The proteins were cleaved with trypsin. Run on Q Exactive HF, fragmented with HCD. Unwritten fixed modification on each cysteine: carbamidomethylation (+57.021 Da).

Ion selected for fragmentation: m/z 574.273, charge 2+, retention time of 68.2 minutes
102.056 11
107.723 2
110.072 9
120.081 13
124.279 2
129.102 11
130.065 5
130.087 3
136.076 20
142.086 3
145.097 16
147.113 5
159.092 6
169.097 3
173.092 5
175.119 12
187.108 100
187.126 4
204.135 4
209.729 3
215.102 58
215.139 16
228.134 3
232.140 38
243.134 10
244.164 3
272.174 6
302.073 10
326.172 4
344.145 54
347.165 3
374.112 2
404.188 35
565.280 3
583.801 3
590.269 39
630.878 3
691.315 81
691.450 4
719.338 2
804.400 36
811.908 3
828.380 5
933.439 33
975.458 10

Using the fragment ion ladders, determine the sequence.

Precursor m/z = 574.273, charge = 2+, neutral mass = 1146.531 Da.

Reading the y ions from the C-terminus, with water plus a proton (19.018) as the start:
y1 175.119: +156.101 = R
y2 232.140: +57.021 = G
y3 347.165: +115.025 = D
y4 404.188: +57.023 = G
y5 590.269: +186.081 = W
y6 691.315: +101.046 = T
y7 804.400: +113.085 = L/I
y8 933.439: +129.039 = E
Subtracting the last y ion from MH+: 214.10 = possibly D + V (order not shown)

Stepping through the b ions from the N-terminus, beginning from a proton (1.007):
b2 215.102: +214.095 = possibly D + V (order not shown)
b3 344.145: +129.043 = E

So far the sequence reads [214.095]ELTWGDGR, with masses in place of the unread parts. L is written for L/I.

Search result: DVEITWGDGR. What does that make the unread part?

214.095: DV, 214.095 by calculation
Whole peptide: calculated 1146.531 Da, measured 1146.531.

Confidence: high, 99%
What each peak is:
- 187.108: a2+
- 691.315: y6+
- 215.102: b2+
- 344.145: b3+
- 590.269: y5+
- 232.140: y2+
- 804.400: y7+
- 404.188: y4+
- 933.439: y8+
- 215.139: internal-IT
- 175.119: y1+
- 102.056: Imm-E
- 243.134: internal-EI
- 159.092: Imm-W
- 347.165: y3+